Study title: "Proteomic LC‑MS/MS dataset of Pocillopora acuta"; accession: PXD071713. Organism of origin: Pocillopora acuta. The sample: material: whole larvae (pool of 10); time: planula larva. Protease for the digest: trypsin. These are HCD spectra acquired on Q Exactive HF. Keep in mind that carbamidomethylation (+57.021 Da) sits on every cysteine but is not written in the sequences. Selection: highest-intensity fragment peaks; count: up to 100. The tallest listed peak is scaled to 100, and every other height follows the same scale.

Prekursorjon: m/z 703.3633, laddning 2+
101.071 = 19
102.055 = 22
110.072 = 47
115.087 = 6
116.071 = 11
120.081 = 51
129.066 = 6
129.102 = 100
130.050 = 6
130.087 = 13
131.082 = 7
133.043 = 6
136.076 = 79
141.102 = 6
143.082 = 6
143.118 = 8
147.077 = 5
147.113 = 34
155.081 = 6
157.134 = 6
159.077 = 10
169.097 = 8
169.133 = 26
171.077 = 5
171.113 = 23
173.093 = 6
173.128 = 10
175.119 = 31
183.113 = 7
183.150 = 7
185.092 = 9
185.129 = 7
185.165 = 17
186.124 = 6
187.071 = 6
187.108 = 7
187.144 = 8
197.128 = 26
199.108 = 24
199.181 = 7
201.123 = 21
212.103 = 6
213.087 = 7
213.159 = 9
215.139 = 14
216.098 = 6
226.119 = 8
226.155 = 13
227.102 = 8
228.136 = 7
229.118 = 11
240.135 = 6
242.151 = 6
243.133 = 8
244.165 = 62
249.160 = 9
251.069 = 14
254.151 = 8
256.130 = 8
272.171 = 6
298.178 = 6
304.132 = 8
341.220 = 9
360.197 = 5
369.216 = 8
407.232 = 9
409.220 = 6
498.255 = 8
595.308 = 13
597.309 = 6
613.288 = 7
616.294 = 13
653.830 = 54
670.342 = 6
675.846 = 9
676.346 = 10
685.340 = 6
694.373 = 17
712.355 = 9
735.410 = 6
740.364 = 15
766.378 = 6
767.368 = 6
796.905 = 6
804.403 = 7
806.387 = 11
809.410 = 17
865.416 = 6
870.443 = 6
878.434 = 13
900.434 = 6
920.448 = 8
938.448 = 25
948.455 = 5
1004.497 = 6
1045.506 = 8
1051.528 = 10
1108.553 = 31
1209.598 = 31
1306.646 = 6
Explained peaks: 147.113 (y1 +K) | 244.165 (y2 +P) | 407.232 (y3 +Y) | 595.308 (y5 +ST) | 694.373 (y6 +V) | 809.410 (y7 +D) | 938.448 (y8 +E) | 1051.528 (y9 +L) | 1108.553 (y10 +G) | 1209.598 (y11 +T) | 1306.646 (y12 +P) | 653.830 (y12++) | 197.128 (b2 +VP) | 298.178 (b3 +T) | 712.355 (b7) | 129.102 (y1-H2O) | 130.087 (y1-NH3) | 226.155 (y2-H2O) | 920.448 (y8-H2O) | 169.133 (a2) | 256.130 (internal-PTG) | 369.216 (internal-PTGL) | 498.255 (internal-PTGLE) | 102.055 (immonium E) | 136.076 (immonium Y)
Match: VPTGLEDVSTYPK
Reliability: 99%
Modifications: none; Elemental formula: C63H100N14O22; Calculated monoisotopic mass: 1404.7137 Da; Precursor error: -1.1 ppm; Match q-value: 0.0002